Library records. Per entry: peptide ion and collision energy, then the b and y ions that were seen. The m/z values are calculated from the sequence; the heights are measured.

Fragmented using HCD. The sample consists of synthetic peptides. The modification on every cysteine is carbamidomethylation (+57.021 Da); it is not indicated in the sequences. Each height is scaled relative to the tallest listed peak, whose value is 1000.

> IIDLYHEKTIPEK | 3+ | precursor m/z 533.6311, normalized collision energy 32
(147.1128 120) <y1>;(227.1754 120) <b2>;(276.1554 50) <y2>;
(342.2024 70) <b3>;(373.2082 650) <y3>;(486.2922 30) <y4>;
(491.2718 190) <y8(2+)>;(572.8035 200) <y9(2+)>;(587.3399 40) <y5>;
(629.3455 180) <y10(2+)>;(686.8590 1000) <y11(2+)>;(715.4349 60) <y6>;
(743.4010 480) <y12(2+)>;(844.4775 130) <y7>;(981.5364 140) <y8>;
(1113.5939 70) <b9>;(1144.5997 30) <y9>

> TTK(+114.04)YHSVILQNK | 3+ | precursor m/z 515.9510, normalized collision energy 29
(147.1128 200) <y1>;(203.1026 280) <b2>;(261.1557 310) <y2>;
(373.1850 100) <b5(2+)>;(389.2143 160) <y3>;(416.7010 30) <b6(2+)>;
(445.2405 40) <b3>;(466.2352 60) <b7(2+)>;(469.7745 120) <y8(2+)>;
(502.2984 450) <y4>;(522.7773 70) <b8(2+)>;(551.3062 260) <y9(2+)>;
(608.3038 30) <b4>;(615.3824 580) <y5>;(643.3486 50) <b10(2+)>;
(672.3751 1000) <y10(2+)>;(714.4509 230) <y6>;(722.8990 610) <y11(2+)>;
(801.4828 420) <y7>;(832.3948 40) <b6>;(931.4632 40) <b7>;
(938.5418 180) <y8>;(1044.5472 30) <b8>;(1101.6051 70) <y9>

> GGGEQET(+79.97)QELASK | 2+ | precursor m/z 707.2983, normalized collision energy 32
(115.0502 100) <b2>;(147.1128 360) <y1>;(172.0717 190) <b3>;
(234.1448 1000) <y2>;(301.1143 260) <b4>;(305.1819 800) <y3>;
(418.2660 500) <y4>;(429.1729 130) <b5>;(547.3086 380) <y5>;
(557.2448 80) <y9(2+)>;(558.2155 140) <b6>;(675.3672 280) <y6>;
(985.4238 240) <y8>

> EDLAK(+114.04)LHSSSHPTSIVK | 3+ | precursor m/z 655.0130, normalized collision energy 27
(147.1128 310) <y1>;(245.0768 310) <b2>;(246.1812 100) <y2>;
(322.7025 60) <y6(2+)>;(358.1609 90) <b3>;(391.2320 50) <y7(2+)>;
(429.1980 110) <b4>;(446.2973 50) <y4>;(521.7800 100) <y10(2+)>;
(590.3094 490) <y11(2+)>;(644.3978 590) <y6>;(646.8515 540) <y12(2+)>;
(660.3206 120) <b11(2+)>;(671.3359 60) <b5>;(767.9205 630) <y13(2+)>;
(802.8868 50) <b14(2+)>;(803.4390 1000) <y14(2+)>;(859.4288 100) <b15(2+)>;
(859.9810 420) <y15(2+)>;(908.9630 210) <b16(2+)>;(917.4945 110) <y16(2+)>;
(1042.5527 160) <y10>;(1179.6117 70) <y11>

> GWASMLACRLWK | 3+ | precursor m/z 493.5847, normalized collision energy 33
(147.1128 250) <y1>;(244.1080 770) <b2>;(315.1452 30) <b3>;
(333.1921 120) <y2>;(417.2262 60) <y6(2+)>;(473.7682 260) <y7(2+)>;
(539.2885 260) <y8(2+)>;(582.8044 500) <y9(2+)>;(602.3773 60) <y4>;
(618.3230 1000) <y10(2+)>;(762.4080 280) <y5>;(833.4451 750) <y6>;
(946.5291 380) <y7>;(1077.5696 110) <y8>

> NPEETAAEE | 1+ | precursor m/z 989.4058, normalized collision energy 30
(212.1030 770) <b2>;(341.1456 680) <b3>;(470.1881 1000) <b4>;
(571.2358 570) <b5>;(642.2729 520) <b6>;(713.3101 510) <b7>;
(842.3527 210) <b8>

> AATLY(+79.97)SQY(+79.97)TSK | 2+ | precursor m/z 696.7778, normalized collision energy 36
(143.0815 220) <b2>;(147.1128 220) <y1>;(234.1448 190) <y2>;
(244.1292 400) <b3>;(335.1925 280) <y3>;(575.2169 150) <y8(2+)>;
(578.2222 490) <y4>;(706.2808 110) <y5>;(793.3128 1000) <y6>;
(1036.3424 970) <y7>;(1149.4265 210) <y8>;(1250.4741 30) <y9>

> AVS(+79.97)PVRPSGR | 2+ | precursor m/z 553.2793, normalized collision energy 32
(171.1128 30) <b2>;(175.1190 80) <y1>;(232.1404 10) <y2>;
(286.6668 30) <y5(2+)>;(338.1112 20) <b3>;(384.7274 1000) <y7(2+)>;
(416.2252 300) <y4>;(468.2266 60) <y8(2+)>;(517.7608 10) <y9(2+)>;
(572.3263 30) <y5>;(690.3334 90) <b6>;(768.4475 30) <y7>;
(935.4459 10) <y8>

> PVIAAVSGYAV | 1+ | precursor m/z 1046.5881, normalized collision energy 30
(189.1234 10) <y2>;(197.1284 380) <b2>;(310.2125 450) <b3>;
(381.2496 500) <b4>;(452.2867 1000) <b5>;(496.2402 20) <y5>;
(551.3552 310) <b6>;(595.3086 30) <y6>;(638.3872 120) <b7>;
(666.3457 20) <y7>;(695.4086 140) <b8>;(858.4720 90) <b9>;
(929.5091 60) <b10>

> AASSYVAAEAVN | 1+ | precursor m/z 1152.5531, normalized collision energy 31
(143.0815 120) <b2>;(230.1135 200) <b3>;(317.1456 120) <b4>;
(480.2089 640) <b5>;(579.2773 1000) <b6>;(650.3144 800) <b7>;
(721.3515 390) <b8>;(850.3941 950) <b9>;(921.4312 410) <b10>

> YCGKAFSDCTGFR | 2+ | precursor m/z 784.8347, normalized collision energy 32
(175.1190 120) <y1>;(324.1013 300) <b2>;(379.2088 50) <y3>;
(381.1227 70) <b3>;(480.2565 60) <y4>;(509.2177 50) <b4>;
(580.2548 170) <b5>;(594.7770 100) <y10(2+)>;(623.2877 120) <y11(2+)>;
(640.2872 310) <y5>;(703.3030 390) <y12(2+)>;(727.3232 40) <b6>;
(755.3141 110) <y6>;(842.3461 440) <y7>;(929.3822 30) <b8>;
(989.4146 720) <y8>;(1060.4517 1000) <y9>;(1188.5466 100) <y10>;
(1245.5681 560) <y11>

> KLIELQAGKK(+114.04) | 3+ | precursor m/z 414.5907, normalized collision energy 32
(195.1290 42) <y2(2+)>;(242.1863 169) <b2>;(242.6601 70) <b4(2+)>;
(261.1557 324) <y1>;(355.2704 324) <b3>;(389.2507 676) <y2>;
(446.2722 394) <y3>;(484.3130 1000) <b4>;(517.3093 746) <y4>;
(597.3970 620) <b5>;(645.3679 42) <y5>;(725.4556 113) <b6>;
(758.4519 56) <y6>;(981.6091 42) <b9>

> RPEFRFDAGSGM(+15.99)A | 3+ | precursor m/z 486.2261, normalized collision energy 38
(237.0903 20) <y2>;(254.1611 80) <b2>;(343.6903 60) <b5(2+)>;
(383.2037 100) <b3>;(417.2245 10) <b6(2+)>;(474.7379 510) <b7(2+)>;
(510.2565 110) <b8(2+)>;(530.2722 60) <b4>;(538.7672 190) <b9(2+)>;
(582.2833 180) <b10(2+)>;(610.7940 1000) <b11(2+)>;(684.3117 30) <b12(2+)>